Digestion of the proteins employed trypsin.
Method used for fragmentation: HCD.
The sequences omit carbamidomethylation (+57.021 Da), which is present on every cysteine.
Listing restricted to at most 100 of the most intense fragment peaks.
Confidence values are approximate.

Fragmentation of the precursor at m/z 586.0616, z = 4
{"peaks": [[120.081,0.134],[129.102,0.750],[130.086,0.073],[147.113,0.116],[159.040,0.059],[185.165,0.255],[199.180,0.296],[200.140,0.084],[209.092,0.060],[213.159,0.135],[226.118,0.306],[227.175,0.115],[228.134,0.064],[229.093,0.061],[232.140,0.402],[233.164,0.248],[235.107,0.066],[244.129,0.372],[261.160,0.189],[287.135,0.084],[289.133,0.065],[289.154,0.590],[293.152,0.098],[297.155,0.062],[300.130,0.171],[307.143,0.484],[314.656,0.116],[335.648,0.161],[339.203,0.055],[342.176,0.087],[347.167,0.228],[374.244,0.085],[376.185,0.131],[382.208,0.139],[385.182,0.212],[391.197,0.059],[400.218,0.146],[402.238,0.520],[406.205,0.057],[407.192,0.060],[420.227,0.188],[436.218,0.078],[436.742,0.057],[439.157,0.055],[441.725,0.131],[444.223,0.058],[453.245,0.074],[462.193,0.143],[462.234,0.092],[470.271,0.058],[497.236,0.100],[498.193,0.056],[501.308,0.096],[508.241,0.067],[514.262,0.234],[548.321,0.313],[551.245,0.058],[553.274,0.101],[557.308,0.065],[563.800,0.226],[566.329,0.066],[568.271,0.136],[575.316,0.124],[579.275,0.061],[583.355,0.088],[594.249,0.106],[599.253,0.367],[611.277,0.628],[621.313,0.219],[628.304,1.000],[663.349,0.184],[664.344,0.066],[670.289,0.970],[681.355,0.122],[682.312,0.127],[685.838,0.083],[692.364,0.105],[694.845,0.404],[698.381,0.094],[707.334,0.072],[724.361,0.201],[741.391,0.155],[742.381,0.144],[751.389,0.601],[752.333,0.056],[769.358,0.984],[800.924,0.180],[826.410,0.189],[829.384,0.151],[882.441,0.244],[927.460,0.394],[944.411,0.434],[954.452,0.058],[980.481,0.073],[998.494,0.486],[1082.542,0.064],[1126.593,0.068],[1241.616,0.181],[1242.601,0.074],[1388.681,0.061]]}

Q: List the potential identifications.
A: (carb)-DKLNNLVLFDKATYDKLCK
Est. probability: 0.99
Close rivals: none

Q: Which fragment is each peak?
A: b5 at 628.304, y1-H2O at 129.102, b5-NH3 at 611.277, y12 2+ at 751.389, y8 at 998.494, y2 at 307.143, y11 2+ at 694.845, y7 at 927.460, y4 at 548.321, b4 at 514.262, y9 2+ at 563.800, y10 2+ at 621.313, b6-NH3 at 724.361, y6 at 826.410, y3 at 420.227, y5 at 663.349, y10 at 1241.616, y13 2+ at 800.924, b6 at 741.391, b3 at 400.218, y12-H2O 2+ at 742.381, b3-H2O at 382.208, imm F at 120.081, internal LFD at 376.185, y1 at 147.113, b5 2+ at 314.656, b4-NH3 at 497.236, internal FDKA at 462.234, internal LNN at 342.176, b2 at 287.135, y11-H2O 2+ at 685.838, y1-NH3 at 130.086, y8-H2O at 980.481, y9 at 1126.593, internal TYDK at 508.241, y2-H2O at 289.133, y11 at 1388.681, internal YDK at 407.192, b1 at 159.040, internal FDK at 391.197, internal KLNN at 470.271

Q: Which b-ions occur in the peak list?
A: b1, b2, b3, b4, b5 and b6.

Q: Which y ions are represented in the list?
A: y1, y2, y3, y4, y5, y6, y7, y8, y9, y10, y11, y12 and y13.

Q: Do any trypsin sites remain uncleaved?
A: Missed after K2, K11 and K16; count 3.